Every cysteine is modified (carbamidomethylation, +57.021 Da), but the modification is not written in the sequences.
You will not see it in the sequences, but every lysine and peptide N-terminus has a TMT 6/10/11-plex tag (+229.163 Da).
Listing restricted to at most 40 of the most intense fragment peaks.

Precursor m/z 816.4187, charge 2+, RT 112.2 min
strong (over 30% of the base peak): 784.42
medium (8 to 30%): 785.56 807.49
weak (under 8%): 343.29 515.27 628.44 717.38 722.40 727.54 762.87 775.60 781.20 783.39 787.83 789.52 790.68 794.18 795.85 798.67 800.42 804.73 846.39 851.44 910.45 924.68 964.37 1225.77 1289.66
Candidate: LTYDELM[Oxidation]AQFR
Estimated confidence: strong
Mods: oxidation on M7
Calculated mass: 1630.8228 Da
Precursor mass error: +0.0 ppm
Explained intensity: 14%
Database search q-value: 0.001
Protein: Vesicle-fusing ATPase (PAPYR_9961, A0ABQ8U9R8)
Location: 464-474
Taxon: Paratrimastix pyriformis
Neutral mass: 1630.823 Da
Fragment annotation: [(807.49, "prec-H2O²⁺"), (722.40, "b(4)"), (910.45, "y(7)"), (851.44, "b(5)"), (343.29, "b(1)")]

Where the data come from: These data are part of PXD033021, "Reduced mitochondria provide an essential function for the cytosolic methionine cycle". Sample: Paratrimastix pyriformis. Sample conditions: material: cells; tmt channels: differential centrifugation subcellular fractions (LOPIT). Proteins were digested with trypsin. Spectra were acquired by CID fragmentation; the instrument was Orbitrap Fusion. MS2 resolution: low (0.5 m/z tolerance).